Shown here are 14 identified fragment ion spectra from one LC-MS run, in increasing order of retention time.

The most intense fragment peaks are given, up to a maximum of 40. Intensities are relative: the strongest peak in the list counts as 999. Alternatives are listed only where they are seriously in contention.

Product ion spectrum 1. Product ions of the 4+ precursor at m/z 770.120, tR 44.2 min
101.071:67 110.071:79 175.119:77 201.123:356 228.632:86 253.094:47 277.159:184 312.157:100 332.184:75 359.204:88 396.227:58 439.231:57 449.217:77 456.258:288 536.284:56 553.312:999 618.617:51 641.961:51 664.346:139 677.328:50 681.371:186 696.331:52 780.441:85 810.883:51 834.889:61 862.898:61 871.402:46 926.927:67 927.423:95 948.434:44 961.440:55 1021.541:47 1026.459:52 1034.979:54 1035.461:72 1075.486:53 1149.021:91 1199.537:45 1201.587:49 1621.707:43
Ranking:
#1 DLPVDHPDALQHGSHFEGQSEVQPPPSR with an M+1 precursor	0.90
Backbone bonds with an ion: 9 of 27 | Source protein: Extracellular matrix protein 1 (ECM1, A0A6J2FGA4) | Measured neutral mass: 3076.451 Da (M+1 peak)
Identified fragments: 101.071 imm Q | 110.071 imm H | 175.119 y(1) | 201.123 a(2) | 228.632 y(4)++ | 253.094 internal DH | 277.159 y(5)++ | 312.157 internal PVD | 332.184 y(6)-H2O++ | 359.204 y(3) | 439.231 y(4)-NH3 | 449.217 internal PVDH | 456.258 y(4) | 536.284 y(5)-NH3 | 553.312 y(5) | 664.346 y(6)-NH3 | 677.328 b(6) | 681.371 y(6) | 780.441 y(7) | 871.402 b(8)-H2O | 948.434 b(17)++ | 1075.486 b(20)-H2O++ | 1149.021 b(21)++ | 1201.587 b(11)

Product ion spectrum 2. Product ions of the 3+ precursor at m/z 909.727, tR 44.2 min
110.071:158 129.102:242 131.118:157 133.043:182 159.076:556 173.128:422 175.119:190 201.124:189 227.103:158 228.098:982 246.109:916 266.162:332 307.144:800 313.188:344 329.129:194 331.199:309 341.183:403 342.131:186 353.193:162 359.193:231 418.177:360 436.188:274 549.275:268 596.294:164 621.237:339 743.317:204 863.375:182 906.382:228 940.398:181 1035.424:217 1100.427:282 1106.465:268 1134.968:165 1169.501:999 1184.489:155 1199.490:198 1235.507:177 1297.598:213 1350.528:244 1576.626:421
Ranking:
#1 TGSIVC[Carbamidomethyl]DNDGWSHKPAC[Carbamidomethyl]YEIEC[Carbamidomethyl]K with an M+1 precursor	0.99
Backbone bonds with an ion: 11 of 22 | Source protein: Complement factor H isoform X1 (CFH, A0A6P9ETT6) | Measured neutral mass: 2726.159 Da (M+1 peak)
Identified fragments: 110.071 imm H | 129.102 y(1)-H2O | 133.043 imm C(cam) | 159.076 b(2) | 173.128 internal SI-CO | 201.124 internal SI | 228.098 b(3)-H2O | 246.109 b(3) | 266.162 internal HK | 307.144 y(2) | 329.129 internal PAC[Carbamidomethyl] | 331.199 a(4) | 341.183 b(4)-H2O | 353.193 internal SHK | 359.193 b(4) | 418.177 y(3)-H2O | 436.188 y(3) | 549.275 y(4) | 621.237 internal PAC[Carbamidomethyl]YE | 863.375 b(16)++ | 940.398 y(15)++ | 1134.968 y(18)++ | 1169.501 y(9) | 1184.489 y(19)++ | 1297.598 y(10)

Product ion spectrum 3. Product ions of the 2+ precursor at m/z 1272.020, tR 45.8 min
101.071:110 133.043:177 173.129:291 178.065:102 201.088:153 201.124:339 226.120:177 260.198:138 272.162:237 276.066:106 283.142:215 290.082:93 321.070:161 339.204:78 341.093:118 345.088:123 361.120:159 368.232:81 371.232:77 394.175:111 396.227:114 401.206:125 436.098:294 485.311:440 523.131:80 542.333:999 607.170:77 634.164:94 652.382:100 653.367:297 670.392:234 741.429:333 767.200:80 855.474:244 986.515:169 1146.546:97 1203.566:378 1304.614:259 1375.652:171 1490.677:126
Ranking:
#1 SLAEC[Carbamidomethyl]C[Carbamidomethyl]DSEDATGC[Carbamidomethyl]MNAQGPQLK with an M+1 precursor	0.99
Backbone bonds with an ion: 15 of 22 | Source protein: Vitamin D-binding protein (GC, A0A6J2DNB7) | Measured neutral mass: 2542.025 Da (M+1 peak)
Identified fragments: 101.071 imm Q | 133.043 imm C(cam) | 173.129 a(2) | 201.088 internal AE | 201.124 b(2) | 226.120 internal PQ | 260.198 y(2) | 272.162 b(3) | 276.066 internal C[Carbamidomethyl]D | 283.142 internal QGP | 290.082 internal EC[Carbamidomethyl] | 321.070 internal C[Carbamidomethyl]C[Carbamidomethyl] | 339.204 internal PQL | 361.120 internal AEC[Carbamidomethyl] | 371.232 y(3)-NH3 | 396.227 internal GPQL | 401.206 b(4) | 436.098 internal C[Carbamidomethyl]C[Carbamidomethyl]D | 485.311 y(4) | 523.131 internal C[Carbamidomethyl]C[Carbamidomethyl]DS | 542.333 y(5) | 653.367 y(6)-NH3 | 670.392 y(6) | 741.429 y(7) | 855.474 y(8) | 986.515 y(9) | 1146.546 y(10) | 1203.566 y(11) | 1304.614 y(12) | 1375.652 y(13) | 1490.677 y(14)

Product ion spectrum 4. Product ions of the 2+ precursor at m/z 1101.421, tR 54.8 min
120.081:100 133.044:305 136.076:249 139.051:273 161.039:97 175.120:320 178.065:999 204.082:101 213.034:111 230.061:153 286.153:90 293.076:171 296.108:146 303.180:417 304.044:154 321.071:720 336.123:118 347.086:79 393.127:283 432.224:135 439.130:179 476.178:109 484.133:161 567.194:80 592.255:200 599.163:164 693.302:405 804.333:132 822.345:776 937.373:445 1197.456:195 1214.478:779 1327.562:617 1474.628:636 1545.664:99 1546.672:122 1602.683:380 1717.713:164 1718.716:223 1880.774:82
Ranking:
#1 C[Carbamidomethyl]C[Carbamidomethyl]YDGAFLNYDETC[Carbamidomethyl]EQR with an M+1 precursor	0.99
Backbone bonds with an ion: 14 of 16 | Source protein: Complement C5 (C5, A0A6J2EZS2) | Measured neutral mass: 2200.827 Da (M+1 peak)
Identified fragments: 120.081 imm F | 133.044 a(1) | 136.076 imm Y | 175.120 y(1) | 286.153 y(2)-NH3 | 293.076 a(2) | 303.180 y(2) | 321.071 b(2) | 336.123 internal YDG | 432.224 y(3) | 439.130 internal C[Carbamidomethyl]YD | 484.133 b(3) | 592.255 y(4) | 599.163 b(4) | 693.302 y(5) | 804.333 y(6)-H2O | 822.345 y(6) | 937.373 y(7) | 1197.456 y(9)-NH3 | 1214.478 y(9) | 1327.562 y(10) | 1474.628 y(11) | 1545.664 y(12) | 1546.672 y(12) isotope | 1602.683 y(13) | 1717.713 y(14) | 1718.716 y(14) isotope | 1880.774 y(15)

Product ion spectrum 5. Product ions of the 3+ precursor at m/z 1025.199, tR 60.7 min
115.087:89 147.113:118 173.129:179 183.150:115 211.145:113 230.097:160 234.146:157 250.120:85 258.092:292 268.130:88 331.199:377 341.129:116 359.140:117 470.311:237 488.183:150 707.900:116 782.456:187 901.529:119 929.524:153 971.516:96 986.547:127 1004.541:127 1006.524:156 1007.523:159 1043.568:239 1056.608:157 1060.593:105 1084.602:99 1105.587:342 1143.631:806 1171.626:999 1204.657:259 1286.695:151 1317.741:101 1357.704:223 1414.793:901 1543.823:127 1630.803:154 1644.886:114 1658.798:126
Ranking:
#1 SILRPSQFGGQPC[Carbamidomethyl]TEPLVTFRPC[Carbamidomethyl]IPSK with an M+1 precursor	0.99
Backbone bonds with an ion: 15 of 26 | Source protein: Complement component C6 (C6, A0A6J2DYP0) | Measured neutral mass: 3072.575 Da (M+1 peak)
Identified fragments: 147.113 y(1) | 173.129 a(2) | 183.150 internal PL-CO | 211.145 internal PL | 230.097 internal PC[Carbamidomethyl]-CO | 234.146 y(2) | 258.092 internal PC[Carbamidomethyl] | 331.199 y(3) | 341.129 internal PC[Carbamidomethyl]T-H2O | 359.140 internal PC[Carbamidomethyl]T | 470.311 b(4) | 488.183 internal PC[Carbamidomethyl]TE | 707.900 y(12)++ | 782.456 b(7) | 901.529 a(8) | 929.524 b(8) | 986.547 b(9) | 1004.541 y(8) | 1043.568 b(10) | 1105.587 y(9) | 1143.631 a(11) | 1171.626 b(11) | 1204.657 y(10) | 1317.741 y(11) | 1414.793 y(12) | 1630.803 a(15) | 1644.886 y(14) | 1658.798 b(15)

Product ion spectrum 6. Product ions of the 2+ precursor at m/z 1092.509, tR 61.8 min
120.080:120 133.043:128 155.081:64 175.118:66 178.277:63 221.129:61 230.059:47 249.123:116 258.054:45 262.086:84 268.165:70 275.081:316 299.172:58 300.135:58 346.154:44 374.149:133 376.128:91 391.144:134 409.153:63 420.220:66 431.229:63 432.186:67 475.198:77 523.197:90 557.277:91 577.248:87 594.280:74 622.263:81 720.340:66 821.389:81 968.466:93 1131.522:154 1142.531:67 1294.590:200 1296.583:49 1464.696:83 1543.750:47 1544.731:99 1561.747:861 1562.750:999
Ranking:
#1 FTC[Carbamidomethyl]NVPGIYYFTYHASSR with an M+1 precursor	0.99
Backbone bonds with an ion: 13 of 17 | Source protein: Complement C1q subcomponent subunit B (C1QB, A0A6J2C1N2) | Measured neutral mass: 2183.003 Da (M+1 peak)
Identified fragments: 120.080 imm F | 133.043 imm C(cam) | 155.081 internal PG | 175.118 y(1) | 221.129 a(2) | 249.123 b(2) | 262.086 internal TC[Carbamidomethyl] | 268.165 internal PGI | 275.081 internal C[Carbamidomethyl]N | 374.149 internal C[Carbamidomethyl]NV | 376.128 internal TC[Carbamidomethyl]N | 391.144 b(3)-H2O | 409.153 b(3) | 420.220 y(4) | 431.229 internal PGIY | 475.198 internal TC[Carbamidomethyl]NV | 523.197 b(4) | 557.277 y(5) | 622.263 b(5) | 720.340 y(6) | 821.389 y(7) | 968.466 y(8) | 1131.522 y(9) | 1294.590 y(10) | 1464.696 y(12) | 1543.750 y(13)-H2O | 1544.731 y(13)-NH3 | 1561.747 y(13) | 1562.750 y(13) isotope

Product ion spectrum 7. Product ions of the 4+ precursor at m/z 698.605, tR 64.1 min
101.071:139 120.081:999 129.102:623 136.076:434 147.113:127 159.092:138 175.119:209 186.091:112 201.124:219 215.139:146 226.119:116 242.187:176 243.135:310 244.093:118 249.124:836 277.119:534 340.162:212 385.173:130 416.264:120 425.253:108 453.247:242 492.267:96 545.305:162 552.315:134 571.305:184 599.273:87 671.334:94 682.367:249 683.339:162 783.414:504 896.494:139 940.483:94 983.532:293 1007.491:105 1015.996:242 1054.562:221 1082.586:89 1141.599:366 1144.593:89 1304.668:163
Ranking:
#1 FELELKPTGEVDQYSASITHELQR with an M+1 precursor	0.99
Backbone bonds with an ion: 13 of 23 | Source protein: Apolipoprotein B-100 isoform X1 (APOB, A0A6J2FF83) | Measured neutral mass: 2790.391 Da (M+1 peak)
Identified fragments: 101.071 imm Q | 120.081 imm F | 136.076 imm Y | 175.119 y(1) | 201.124 internal SI | 215.139 internal IT | 242.187 internal LK | 243.135 internal EL | 244.093 internal DQ | 249.124 a(2) | 277.119 b(2) | 385.173 internal PTGE | 416.264 y(3) | 492.267 y(8)++ | 545.305 y(4) | 571.305 y(10)++ | 599.273 internal PTGEVD | 671.334 b(12)-NH3++ | 682.367 y(5) | 783.414 y(6) | 896.494 y(7) | 983.532 y(8) | 1007.491 y(18)-NH3++ | 1015.996 y(18)++ | 1054.562 y(9) | 1141.599 y(10) | 1144.593 b(10) | 1304.668 y(11)

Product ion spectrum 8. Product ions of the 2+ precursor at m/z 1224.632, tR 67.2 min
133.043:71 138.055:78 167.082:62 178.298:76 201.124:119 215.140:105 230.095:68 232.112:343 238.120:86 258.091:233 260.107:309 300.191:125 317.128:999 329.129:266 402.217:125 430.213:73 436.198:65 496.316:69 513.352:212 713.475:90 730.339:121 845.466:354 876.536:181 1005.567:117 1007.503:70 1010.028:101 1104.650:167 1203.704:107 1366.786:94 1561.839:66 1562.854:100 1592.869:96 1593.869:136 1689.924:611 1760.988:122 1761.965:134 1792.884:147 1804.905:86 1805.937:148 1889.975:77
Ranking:
#1 C[Carbamidomethyl]VGLPC[Carbamidomethyl]APPEYVVEYSIPLRK with an M+1 precursor	0.99
Backbone bonds with an ion: 13 of 20 | Source protein: Complement factor H isoform X1 (CFH, A0A6P9ETT6) | Measured neutral mass: 2447.249 Da (M+1 peak)
Identified fragments: 133.043 a(1) | 201.124 internal SI | 230.095 internal PC[Carbamidomethyl]-CO | 232.112 a(2) | 258.091 internal PC[Carbamidomethyl] | 260.107 b(2) | 317.128 b(3) | 329.129 internal PC[Carbamidomethyl]A | 402.217 a(4) | 430.213 b(4) | 496.316 y(4)-NH3 | 513.352 y(4) | 713.475 y(6) | 845.466 y(14)++ | 876.536 y(7) | 1005.567 y(8) | 1104.650 y(9) | 1203.704 y(10) | 1366.786 y(11) | 1592.869 y(13) | 1593.869 y(13) isotope | 1689.924 y(14) | 1760.988 y(15)

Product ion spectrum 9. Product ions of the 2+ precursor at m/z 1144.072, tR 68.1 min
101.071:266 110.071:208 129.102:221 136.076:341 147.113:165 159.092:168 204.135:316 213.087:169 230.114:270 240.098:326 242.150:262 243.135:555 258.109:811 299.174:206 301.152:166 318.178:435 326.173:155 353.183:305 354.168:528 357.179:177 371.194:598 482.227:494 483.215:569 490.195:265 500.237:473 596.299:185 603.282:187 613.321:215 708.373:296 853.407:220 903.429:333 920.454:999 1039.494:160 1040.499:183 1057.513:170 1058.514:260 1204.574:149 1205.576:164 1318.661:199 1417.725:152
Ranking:
#1 QELEIQEVLFHPDYNINGK with an M+1 precursor	0.95
Backbone bonds with an ion: 11 of 18 | Source protein: Complement factor B (CFB, A0A6J2DV32) | Measured neutral mass: 2286.129 Da (M+1 peak)
Identified fragments: 101.071 a(1) | 110.071 imm H | 129.102 y(1)-H2O | 136.076 imm Y | 147.113 y(1) | 204.135 y(2) | 213.087 internal PD | 230.114 a(2) | 240.098 b(2)-H2O | 242.150 internal IQ | 243.135 internal EL | 258.109 b(2) | 301.152 y(3)-NH3 | 318.178 y(3) | 353.183 b(3)-H2O | 354.168 b(3)-NH3 | 357.179 internal QEV | 371.194 b(3) | 482.227 b(4)-H2O | 483.215 b(4)-NH3 | 490.195 internal PDYN | 500.237 b(4) | 596.299 b(5)-NH3 | 603.282 internal PDYNI | 613.321 b(5) | 708.373 y(6) | 903.429 y(8)-NH3 | 920.454 y(8) | 1039.494 y(9)-H2O | 1040.499 y(9)-H2O isotope | 1057.513 y(9) | 1058.514 y(9) isotope | 1204.574 y(10) | 1205.576 y(10) isotope

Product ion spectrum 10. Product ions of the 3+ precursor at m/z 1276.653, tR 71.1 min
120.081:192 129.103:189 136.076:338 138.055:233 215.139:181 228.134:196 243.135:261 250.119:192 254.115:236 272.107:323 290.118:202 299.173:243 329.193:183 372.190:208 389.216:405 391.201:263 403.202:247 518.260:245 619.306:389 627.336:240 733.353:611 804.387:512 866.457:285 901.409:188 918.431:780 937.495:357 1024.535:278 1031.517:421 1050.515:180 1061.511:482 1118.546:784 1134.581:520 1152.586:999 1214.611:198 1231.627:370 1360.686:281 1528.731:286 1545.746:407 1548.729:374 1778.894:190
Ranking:
#1 MSALVQVHASQPSSLLEINYLGQELSLNANTENQK with an M+1 precursor	0.95
Backbone bonds with an ion: 17 of 34 | Source protein: Apolipoprotein B-100 isoform X1 (APOB, A0A6J2FF83) | Measured neutral mass: 3826.937 Da (M+1 peak)
Identified fragments: 129.103 y(1)-H2O | 136.076 imm Y | 215.139 internal LE-CO | 228.134 internal VQ | 243.135 internal LE | 272.107 b(3)-H2O | 290.118 b(3) | 299.173 internal LGQ | 372.190 y(3)-NH3 | 389.216 y(3) | 391.201 internal INY | 403.202 b(4) | 518.260 y(4) | 619.306 y(5) | 627.336 internal PSSLLE | 733.353 y(6) | 804.387 y(7) | 866.457 b(8) | 901.409 y(8)-NH3 | 918.431 y(8) | 937.495 b(9) | 1024.535 b(10) | 1031.517 y(9) | 1118.546 y(10) | 1134.581 b(11)-H2O | 1152.586 b(11) | 1214.611 y(11)-NH3 | 1231.627 y(11) | 1360.686 y(12) | 1528.731 y(14)-NH3 | 1545.746 y(14)

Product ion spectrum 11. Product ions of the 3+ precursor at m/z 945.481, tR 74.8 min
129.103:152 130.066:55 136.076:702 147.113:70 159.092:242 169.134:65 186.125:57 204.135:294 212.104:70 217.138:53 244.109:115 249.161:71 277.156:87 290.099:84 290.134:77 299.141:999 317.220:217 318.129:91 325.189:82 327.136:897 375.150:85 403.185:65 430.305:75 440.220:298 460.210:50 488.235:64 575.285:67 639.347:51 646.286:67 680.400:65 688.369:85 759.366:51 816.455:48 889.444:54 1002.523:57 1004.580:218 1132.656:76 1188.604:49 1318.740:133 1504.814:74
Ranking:
#1 YYLMWGISSDLWGEKPNISYIIGK with an M+1 precursor	0.90
Backbone bonds with an ion: 10 of 23 | Source protein: Complement C3 (C3, A0A6J2C6Z1) | Measured neutral mass: 2833.421 Da (M+1 peak)
Identified fragments: 129.103 y(1)-H2O | 136.076 imm Y | 147.113 y(1) | 159.092 imm W | 186.125 y(2)-H2O | 204.135 y(2) | 212.104 internal PN | 244.109 internal WG | 249.161 internal YL-CO | 277.156 internal YL | 290.099 internal SSD | 290.134 internal MW-CO | 299.141 a(2) | 317.220 y(3) | 318.129 internal MW | 325.189 internal PNI | 327.136 b(2) | 375.150 internal MWG | 403.185 internal ISSD | 430.305 y(4) | 440.220 b(3) | 488.235 internal LMWG | 575.285 internal PNISY | 680.400 y(6) | 688.369 internal PNISYI | 1004.580 y(9) | 1188.604 y(21)-H2O++ | 1318.740 y(12) | 1504.814 y(13)

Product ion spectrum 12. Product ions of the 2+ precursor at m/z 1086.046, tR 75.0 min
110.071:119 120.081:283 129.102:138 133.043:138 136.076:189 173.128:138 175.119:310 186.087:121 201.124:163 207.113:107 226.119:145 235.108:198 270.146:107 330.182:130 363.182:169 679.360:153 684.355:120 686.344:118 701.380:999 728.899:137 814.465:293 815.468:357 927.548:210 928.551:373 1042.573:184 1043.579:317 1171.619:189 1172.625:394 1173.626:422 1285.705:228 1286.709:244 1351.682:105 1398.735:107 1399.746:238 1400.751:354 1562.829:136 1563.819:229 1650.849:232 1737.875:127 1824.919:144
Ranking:
#1 FSISSSYNLEDILPQLGMR with an M+1 precursor	0.99
Backbone bonds with an ion: 9 of 18 | Source protein: Alpha-1-antichymotrypsin (SERPINA3, A0A6J2AZ20) | Measured neutral mass: 2170.077 Da (M+1 peak)
Identified fragments: 120.081 imm F | 136.076 imm Y | 175.119 y(1) | 207.113 a(2) | 235.108 b(2) | 330.182 b(3)-H2O | 363.182 y(3) | 684.355 y(6)-NH3 | 701.380 y(6) | 814.465 y(7) | 815.468 y(7) isotope | 927.548 y(8) | 928.551 y(8) isotope | 1042.573 y(9) | 1043.579 y(9) isotope | 1171.619 y(10) | 1172.625 y(10) isotope | 1173.626 y(10) 2nd isotope | 1398.735 y(12) | 1399.746 y(12) isotope | 1400.751 y(12) 2nd isotope

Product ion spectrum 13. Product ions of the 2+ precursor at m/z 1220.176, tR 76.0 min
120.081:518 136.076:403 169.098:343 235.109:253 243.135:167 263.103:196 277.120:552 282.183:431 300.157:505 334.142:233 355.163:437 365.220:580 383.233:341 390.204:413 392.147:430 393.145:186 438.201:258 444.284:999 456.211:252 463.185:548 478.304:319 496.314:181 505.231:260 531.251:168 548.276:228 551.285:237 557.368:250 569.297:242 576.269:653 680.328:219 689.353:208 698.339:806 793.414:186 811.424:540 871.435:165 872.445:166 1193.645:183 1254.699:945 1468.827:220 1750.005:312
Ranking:
#1 IADFELPAITIPEQTIEIPSLK with an M+1 precursor	0.90
Backbone bonds with an ion: 7 of 21 | Source protein: Apolipoprotein B-100 isoform X1 (APOB, A0A6J2FF83) | Measured neutral mass: 2438.337 Da (M+1 peak)
Identified fragments: 120.081 imm F | 282.183 internal LPA | 300.157 b(3) | 334.142 internal ADF | 355.163 internal PEQ | 383.233 internal PAIT | 390.204 internal FEL | 392.147 internal DFE | 444.284 y(4) | 456.211 internal PEQT | 463.185 internal ADFE | 496.314 internal PAITI | 505.231 internal DFEL | 548.276 a(5) | 557.368 y(5) | 569.297 internal PEQTI | 576.269 b(5) | 689.353 b(6) | 698.339 internal PEQTIE | 1254.699 y(11) | 1468.827 y(13) | 1750.005 y(16)

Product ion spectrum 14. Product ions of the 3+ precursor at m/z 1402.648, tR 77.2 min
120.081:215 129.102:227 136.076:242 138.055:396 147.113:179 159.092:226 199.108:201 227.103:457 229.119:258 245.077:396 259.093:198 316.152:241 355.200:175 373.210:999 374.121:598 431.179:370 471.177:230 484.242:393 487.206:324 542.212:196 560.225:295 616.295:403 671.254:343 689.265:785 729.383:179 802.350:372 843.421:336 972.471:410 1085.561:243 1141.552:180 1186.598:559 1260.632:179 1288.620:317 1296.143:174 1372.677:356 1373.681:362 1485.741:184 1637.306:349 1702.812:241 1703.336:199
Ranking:
#1 SDLDEEIMPEEDIVSRSQ[Deamidated]FPESWLWTIENLNEPEK	0.90
Backbone bonds with an ion: 17 of 34 | Source protein: Complement C3 (C3, A0A6J2C6Z1) | Measured neutral mass: 4204.922 Da
Identified fragments: 120.081 imm F | 129.102 y(1)-H2O | 147.113 y(1) | 159.092 imm W | 199.108 internal PE-CO | 227.103 internal PE | 229.119 internal DL | 245.077 internal DE | 259.093 internal EE | 316.152 b(3) | 355.200 y(3)-H2O | 373.210 y(3) | 374.121 internal DEE | 431.179 b(4) | 471.177 internal PEED | 484.242 y(4)-H2O | 487.206 internal LDEE | 542.212 b(5)-H2O | 560.225 b(5) | 616.295 y(5) | 671.254 b(6)-H2O | 689.265 b(6) | 729.383 y(6) | 802.350 b(7) | 843.421 y(7) | 972.471 y(8) | 1085.561 y(9) | 1186.598 y(10) | 1296.143 y(21)++ | 1372.677 y(11) | 1373.681 y(11) isotope | 1485.741 y(12) | 1637.306 y(27)++ | 1702.812 y(28)++

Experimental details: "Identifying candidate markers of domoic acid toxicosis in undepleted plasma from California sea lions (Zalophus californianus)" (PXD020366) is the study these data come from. The material is from Zalophus californianus. Re-analysis of undepleted plasma from California sea lions with or without chronic domoic acid toxicosis, to find candidate protein markers of the disease. 31 plasma samples (14 with toxicosis, 17 without) were analysed in randomized order by label-free shotgun proteomics, with a pooled sample as technical replicate. Conditions of this sample: material: plasma, undepleted. Proteolytic enzyme: trypsin. Acquisition was done on Orbitrap Fusion Lumos.